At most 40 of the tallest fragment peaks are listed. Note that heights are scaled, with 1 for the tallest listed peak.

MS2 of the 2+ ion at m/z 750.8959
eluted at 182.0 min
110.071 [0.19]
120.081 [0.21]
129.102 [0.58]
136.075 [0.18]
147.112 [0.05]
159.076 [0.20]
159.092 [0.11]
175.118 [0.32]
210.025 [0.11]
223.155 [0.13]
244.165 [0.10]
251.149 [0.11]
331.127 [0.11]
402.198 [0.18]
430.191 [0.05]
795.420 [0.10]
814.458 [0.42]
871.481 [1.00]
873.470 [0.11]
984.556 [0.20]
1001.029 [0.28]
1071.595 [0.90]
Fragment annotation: 175.118 is y_1 +R, 814.458 is y_7, 871.481 is y_8 +G, 984.556 is y_9 +L, 1071.595 is y_10 +S, 159.076 is b_2 +SA, 331.127 is b_4 +DG, 430.191 is b_5 +V, 402.198 is a_5
Top hit: SADGVSLGPMLQGLR
How sure: 99%
Calculated monoisotopic mass: 1499.7766 Da; Intensity explained: 60%; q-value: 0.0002; Protein match: Phosphate acetyltransferase (pta, Q88PS4); Residues the ladder does not order: S1-A2, D3-G4, P9-L14

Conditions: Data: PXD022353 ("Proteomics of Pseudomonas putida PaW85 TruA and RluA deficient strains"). Sample source (organism): Pseudomonas putida KT2440. Conditions of this sample: strain: PaW85 (KT2440 isogenic); material: whole cells; genotype: truA deletion; medium: M9 glucose + casamino acids; time: mid-log phase. For digestion, trypsin was used. Instrument = LTQ Orbitrap XL.